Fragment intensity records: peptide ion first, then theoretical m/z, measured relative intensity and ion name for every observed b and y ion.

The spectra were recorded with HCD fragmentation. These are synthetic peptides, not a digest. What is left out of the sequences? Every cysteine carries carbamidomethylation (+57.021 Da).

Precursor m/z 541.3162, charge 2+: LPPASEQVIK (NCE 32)
    147.113   6 = y1
    211.144   20 = b2
    260.197   3 = y2
    436.248   21 = y8^2+
    484.774   100 = y9^2+
    487.324   3 = y4
    616.366   1 = y5
    703.398   5 = y6
    774.436   7 = y7
    822.436   4 = b8
    871.488   82 = y8
    968.541   4 = y9

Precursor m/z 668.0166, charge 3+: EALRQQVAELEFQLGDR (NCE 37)
    175.119   67 = y1
    201.087   34 = b2
    290.146   7 = y2
    314.171   7 = b3
    347.167   54 = y3
    363.698   12 = b6^2+
    413.233   18 = b7^2+
    448.751   7 = b8^2+
    460.251   63 = y4
    470.272   12 = b4
    513.272   5 = b9^2+
    588.310   41 = y5
    598.331   16 = b5
    726.389   56 = b6
    735.378   100 = y6
    825.458   26 = b7
    844.939   2 = y14^2+
    864.421   66 = y7
    896.495   28 = b8
    901.481   3 = y15^2+
    977.505   32 = y8
    1025.537   58 = b9
    1106.548   21 = y9
    1138.621   7 = b10
    1177.585   19 = y10
    1267.664   11 = b11
    1276.653   2 = y11
    1414.733   2 = b12

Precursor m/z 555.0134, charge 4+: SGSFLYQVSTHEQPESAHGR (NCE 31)
    145.061   35 = b2
    175.119   6 = y1
    185.103   5 = y3^2+
    232.093   28 = b3
    232.140   10 = y2
    264.138   7 = y5^2+
    369.199   13 = y3
    377.186   25 = y7^2+
    379.161   9 = b4
    383.179   4 = y10^3+
    440.236   9 = y4
    445.873   6 = y12^3+
    478.896   6 = y13^3+
    492.245   6 = b5
    505.736   2 = y9^2+
    521.582   5 = y14^3+
    527.268   36 = y5
    574.266   22 = y10^2+
    575.936   22 = y15^3+
    613.631   3 = y16^3+
    624.789   13 = y11^2+
    655.309   2 = b6
    656.311   8 = y6
    668.305   57 = y12^2+
    668.812   40 = b12^2+
    717.840   100 = y13^2+
    753.364   74 = y7
    781.869   36 = y14^2+
    783.367   4 = b7
    845.889   5 = b15^2+
    863.401   49 = y15^2+
    881.422   17 = y8
    882.436   10 = b8
    919.943   9 = y16^2+
    993.453   3 = b18^2+
    1010.465   17 = y9
    1147.524   4 = y10
    1335.604   3 = y12
    1336.617   2 = b12

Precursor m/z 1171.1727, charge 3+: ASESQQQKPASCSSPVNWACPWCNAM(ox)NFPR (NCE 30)
    175.119   8 = y1
    272.172   38 = y2
    288.119   3 = b3
    375.151   3 = b4
    419.240   10 = y3
    503.210   7 = b5
    533.283   11 = y4
    606.258   5 = y9^2+
    631.268   11 = b6
    654.784   43 = y10^2+
    680.318   9 = y5
    734.800   29 = y11^2+
    738.823   5 = b14^2+
    751.356   9 = y6
    759.327   13 = b7
    863.358   4 = y13^2+
    865.398   14 = y7
    887.422   12 = b8
    893.905   6 = b17^2+
    986.945   19 = b18^2+
    1018.440   5 = y16^2+
    1022.463   5 = b19^2+
    1025.429   25 = y8
    1055.512   10 = b10
    1102.478   3 = b20^2+
    1142.544   5 = b11
    1211.508   9 = y9
    1302.574   3 = b12
    1308.561   100 = y10
    1389.606   5 = b13
    1468.592   45 = y11
    1476.638   25 = b14
    1539.629   23 = y12
    1672.760   7 = b16
    1725.708   5 = y13
    1786.802   4 = b17
    1839.751   5 = y14